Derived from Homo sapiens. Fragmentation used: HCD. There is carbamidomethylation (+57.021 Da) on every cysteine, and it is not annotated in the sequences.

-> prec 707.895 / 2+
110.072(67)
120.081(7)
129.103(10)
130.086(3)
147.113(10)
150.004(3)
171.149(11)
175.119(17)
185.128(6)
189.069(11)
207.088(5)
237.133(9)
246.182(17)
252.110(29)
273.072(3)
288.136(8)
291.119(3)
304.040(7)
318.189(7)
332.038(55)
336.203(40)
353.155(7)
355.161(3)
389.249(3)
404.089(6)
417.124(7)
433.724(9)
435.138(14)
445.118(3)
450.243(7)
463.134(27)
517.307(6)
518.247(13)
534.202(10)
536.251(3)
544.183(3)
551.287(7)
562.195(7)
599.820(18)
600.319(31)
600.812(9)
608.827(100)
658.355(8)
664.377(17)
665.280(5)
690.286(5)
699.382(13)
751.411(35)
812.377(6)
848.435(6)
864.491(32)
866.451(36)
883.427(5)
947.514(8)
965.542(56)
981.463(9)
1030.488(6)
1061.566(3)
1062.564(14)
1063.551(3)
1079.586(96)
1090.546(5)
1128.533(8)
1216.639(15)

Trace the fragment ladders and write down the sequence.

The precursor appears at m/z 707.895 with charge 2+; its neutral mass is 1413.775 Da.

y ladder as read from the C-terminus, with water plus a proton (19.018) as the base:
y1 175.119: +156.101 = R
y3 389.249: +214.130 = a gap consistent with L/I + T
y4 517.307: +128.058 = Q
y? 864.491: +347.184 = unidentified residues
y? 965.542: +101.051 = T
y? 1079.586: +114.044 = N
y? 1216.639: +137.053 = H
From the last y ion to the intact peptide (MH+): 198.14 = a gap consistent with V + V

The b series goes from the N-terminus, and its starting value is a proton (1.007):
b? 336.203: +335.196 = unidentified residues
b? 450.243: +114.040 = N
b? 551.287: +101.044 = T
b? 664.377: +113.090 = L/I
b? 751.411: +87.034 = S

Across the two ladders, b 751.411 to the complement of y 517.307: 147.07 = F

From these steps alone: [198.14]HNTLSFQ[214.130]R. L stands for leucine or isoleucine, which have the same mass.

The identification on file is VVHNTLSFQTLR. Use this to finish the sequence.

198.14: VV, 198.137 by calculation
214.130: TL, 214.132 by calculation
Its calculated mass is 1413.773 Da, and the precursor gives 1413.775.

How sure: confident, 99%
Explained peaks: 110.072 (imm H) | 120.081 (imm F) | 171.149 (a2) | 175.119 (y1) | 237.133 (internal VH) | 252.110 (internal HN) | 318.189 (b3-H2O) | 336.203 (b3) | 353.155 (internal HNT) | 389.249 (y3) | 450.243 (b4) | 517.307 (y4) | 551.287 (b5) | 599.820 (y10-H2O(2+)) | 600.319 (y10-NH3(2+)) | 608.827 (y10(2+)) | 658.355 (y11(2+)) | 664.377 (b6) | 699.382 (precursor-NH3(2+)) | 751.411 (b7) | 864.491 (y7) | 947.514 (y8-H2O) | 965.542 (y8) | 1061.566 (y9-H2O) | 1062.564 (y9-NH3) | 1079.586 (y9) | 1216.639 (y10)